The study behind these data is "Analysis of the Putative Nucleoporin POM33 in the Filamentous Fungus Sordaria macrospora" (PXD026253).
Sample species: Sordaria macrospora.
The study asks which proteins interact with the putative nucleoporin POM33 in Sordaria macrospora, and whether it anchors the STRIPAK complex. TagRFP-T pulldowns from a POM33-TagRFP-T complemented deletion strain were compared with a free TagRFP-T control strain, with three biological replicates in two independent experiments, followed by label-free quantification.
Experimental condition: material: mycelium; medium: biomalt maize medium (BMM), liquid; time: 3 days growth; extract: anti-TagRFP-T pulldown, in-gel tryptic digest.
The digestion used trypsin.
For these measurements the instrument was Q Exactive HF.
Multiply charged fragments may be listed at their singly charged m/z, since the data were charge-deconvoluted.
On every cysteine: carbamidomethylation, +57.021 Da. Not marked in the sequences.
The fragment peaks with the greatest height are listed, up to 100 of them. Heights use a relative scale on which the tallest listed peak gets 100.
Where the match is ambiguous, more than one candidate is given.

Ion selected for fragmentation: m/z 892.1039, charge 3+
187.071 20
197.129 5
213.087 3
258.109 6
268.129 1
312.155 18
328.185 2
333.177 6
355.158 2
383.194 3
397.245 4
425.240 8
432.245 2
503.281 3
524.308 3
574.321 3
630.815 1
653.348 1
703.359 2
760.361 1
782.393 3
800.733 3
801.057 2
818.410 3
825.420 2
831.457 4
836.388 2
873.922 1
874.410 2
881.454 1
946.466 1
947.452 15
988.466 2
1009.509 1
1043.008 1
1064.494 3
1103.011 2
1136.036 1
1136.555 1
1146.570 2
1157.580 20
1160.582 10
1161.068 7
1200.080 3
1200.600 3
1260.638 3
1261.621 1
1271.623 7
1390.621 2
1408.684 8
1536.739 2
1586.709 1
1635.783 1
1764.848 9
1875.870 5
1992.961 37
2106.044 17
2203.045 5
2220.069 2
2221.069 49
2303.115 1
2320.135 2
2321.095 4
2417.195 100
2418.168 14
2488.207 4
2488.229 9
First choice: DAAPVDIVEEVQHNPNDKEAAVGEK
How sure: 99%
Precursor error: +0.6 ppm
Intensity explained: 84%
Organism: Sordaria macrospora
Precursor neutral mass: 2673.290 Da
Fragment matches:
187.071,b2
197.129,int(PV)
258.109,b3
312.155,int(PVD)
328.185,int(VDI)
333.177,y3
355.158,b4
383.194,int(APVD)
425.240,int(PVDI)
432.245,y4
503.281,y5
524.308,int(PVDIV)
574.321,y6
653.348,int(PVDIVE)
703.359,y7
760.361,y14-NH3^2
818.410,y15^2
831.457,y8
873.922,y16-H2O^2
874.410,y16-NH3^2
947.452,y17^2
988.466,y18-NH3^2
1157.580,y11
1160.582,y21^2
1200.080,b23^2
1200.600,y22-NH3^2
1271.623,y12
1408.684,y13
1536.739,y14
1764.848,y16
1875.870,y17-H2O
1992.961,y18
2106.044,y19
2203.045,y20-H2O
2221.069,y20
2303.115,y21-NH3
2320.135,y21
2417.195,y22
2488.229,y23